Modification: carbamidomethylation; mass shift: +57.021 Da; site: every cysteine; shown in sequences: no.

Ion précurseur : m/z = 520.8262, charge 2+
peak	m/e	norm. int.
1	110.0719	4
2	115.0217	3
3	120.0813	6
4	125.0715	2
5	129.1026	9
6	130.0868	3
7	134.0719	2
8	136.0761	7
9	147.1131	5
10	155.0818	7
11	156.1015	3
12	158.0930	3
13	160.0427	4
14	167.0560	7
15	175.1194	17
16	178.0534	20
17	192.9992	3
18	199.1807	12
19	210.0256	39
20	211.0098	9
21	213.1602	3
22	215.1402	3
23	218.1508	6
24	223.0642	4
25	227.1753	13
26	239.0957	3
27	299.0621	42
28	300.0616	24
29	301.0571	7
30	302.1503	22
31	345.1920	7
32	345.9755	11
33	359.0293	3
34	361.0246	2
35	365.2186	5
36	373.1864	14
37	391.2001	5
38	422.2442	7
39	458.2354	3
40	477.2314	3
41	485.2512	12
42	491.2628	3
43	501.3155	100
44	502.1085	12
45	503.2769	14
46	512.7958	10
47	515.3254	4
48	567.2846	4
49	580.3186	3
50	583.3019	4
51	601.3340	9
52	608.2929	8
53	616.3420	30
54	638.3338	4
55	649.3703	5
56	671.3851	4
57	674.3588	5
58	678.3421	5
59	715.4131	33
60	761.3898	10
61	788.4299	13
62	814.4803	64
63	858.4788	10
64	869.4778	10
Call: LLVVDPTKR
Probability correct: 99%
PTMs: none
Molecular formula: C47H85N13O13
Cleavages seen: 5 of 8
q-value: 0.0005
Protein match: Gliding motility related CaM kinase (CHLRE_16g665364v5, Q6V8K6)
Location: 430-438
Taxon: Chlamydomonas reinhardtii
Stretches of unproven order: P6-K8
Peak assignments: y1+ 175.1194 | y4+ 501.3155 | y5+ 616.3420 | y6+ 715.4131 | y7+ 814.4803 | b2+ 227.1753 | y1-NH3+ 158.0930 | a2+ 199.1807

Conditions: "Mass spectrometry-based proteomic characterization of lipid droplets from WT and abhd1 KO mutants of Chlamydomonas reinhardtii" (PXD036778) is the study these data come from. Sample origin: Chlamydomonas reinhardtii. The sample: material: isolated lipid droplets; treatment: nitrogen starvation; genotype: wild type. Protease: trypsin. The mass spectrometer was Q Exactive HF.